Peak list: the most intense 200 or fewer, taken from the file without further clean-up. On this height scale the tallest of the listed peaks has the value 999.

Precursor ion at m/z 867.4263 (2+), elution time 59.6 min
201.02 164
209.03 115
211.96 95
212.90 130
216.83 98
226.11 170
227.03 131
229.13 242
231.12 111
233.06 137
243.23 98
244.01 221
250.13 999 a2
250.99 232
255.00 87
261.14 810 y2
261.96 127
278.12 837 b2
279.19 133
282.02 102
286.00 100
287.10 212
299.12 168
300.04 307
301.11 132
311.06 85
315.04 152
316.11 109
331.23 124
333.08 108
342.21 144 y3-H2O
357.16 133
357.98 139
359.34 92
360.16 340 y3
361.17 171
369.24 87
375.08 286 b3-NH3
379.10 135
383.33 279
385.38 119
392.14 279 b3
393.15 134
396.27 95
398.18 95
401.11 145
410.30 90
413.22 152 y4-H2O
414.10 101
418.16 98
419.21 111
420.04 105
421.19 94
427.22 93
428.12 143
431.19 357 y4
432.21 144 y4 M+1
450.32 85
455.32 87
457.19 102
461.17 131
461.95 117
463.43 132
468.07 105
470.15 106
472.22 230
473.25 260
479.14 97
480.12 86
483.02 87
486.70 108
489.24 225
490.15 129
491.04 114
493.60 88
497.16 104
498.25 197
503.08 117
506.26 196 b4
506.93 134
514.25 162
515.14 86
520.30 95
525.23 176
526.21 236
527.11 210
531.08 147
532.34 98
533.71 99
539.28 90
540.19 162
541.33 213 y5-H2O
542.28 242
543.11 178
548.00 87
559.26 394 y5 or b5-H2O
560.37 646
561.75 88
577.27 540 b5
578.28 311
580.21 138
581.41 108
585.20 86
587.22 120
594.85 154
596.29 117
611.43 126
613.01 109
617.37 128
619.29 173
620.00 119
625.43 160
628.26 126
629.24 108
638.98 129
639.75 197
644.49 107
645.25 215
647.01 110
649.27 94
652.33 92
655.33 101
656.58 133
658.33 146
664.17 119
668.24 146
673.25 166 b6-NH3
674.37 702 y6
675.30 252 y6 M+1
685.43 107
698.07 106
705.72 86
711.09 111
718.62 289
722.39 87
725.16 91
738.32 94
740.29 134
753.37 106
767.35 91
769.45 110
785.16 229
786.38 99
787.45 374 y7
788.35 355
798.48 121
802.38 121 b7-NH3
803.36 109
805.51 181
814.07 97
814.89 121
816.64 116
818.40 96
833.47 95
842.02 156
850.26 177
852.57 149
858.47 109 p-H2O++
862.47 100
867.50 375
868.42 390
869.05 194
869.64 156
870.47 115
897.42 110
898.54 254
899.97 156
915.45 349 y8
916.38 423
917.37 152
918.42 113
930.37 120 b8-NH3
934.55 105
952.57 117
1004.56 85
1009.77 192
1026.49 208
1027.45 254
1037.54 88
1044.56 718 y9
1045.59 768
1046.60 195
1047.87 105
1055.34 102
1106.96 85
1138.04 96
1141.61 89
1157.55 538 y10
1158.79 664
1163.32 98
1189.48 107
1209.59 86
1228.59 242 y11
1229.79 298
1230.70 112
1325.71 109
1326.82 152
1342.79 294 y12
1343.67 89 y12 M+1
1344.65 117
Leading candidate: NYNNALEQLDQAVNK (0.99)
Modifications: none
Formula: C73H116N22O27
Intensity explained: 27%
Bonds covered: 11 of 14
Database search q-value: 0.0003
Termini: one end was not made by the enzyme

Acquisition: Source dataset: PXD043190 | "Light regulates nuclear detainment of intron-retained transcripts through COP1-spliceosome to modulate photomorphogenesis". Material from Arabidopsis thaliana was analysed. Experimental condition: genotype: DCS5 overexpression (YFP tag); treatment: immunoprecipitation bait DCS5 (YFP tag). Protein digestion was performed with trypsin. Fragmentation by HCD; spectra measured on Orbitrap Fusion. Fragment m/z values are accurate only to about 0.5.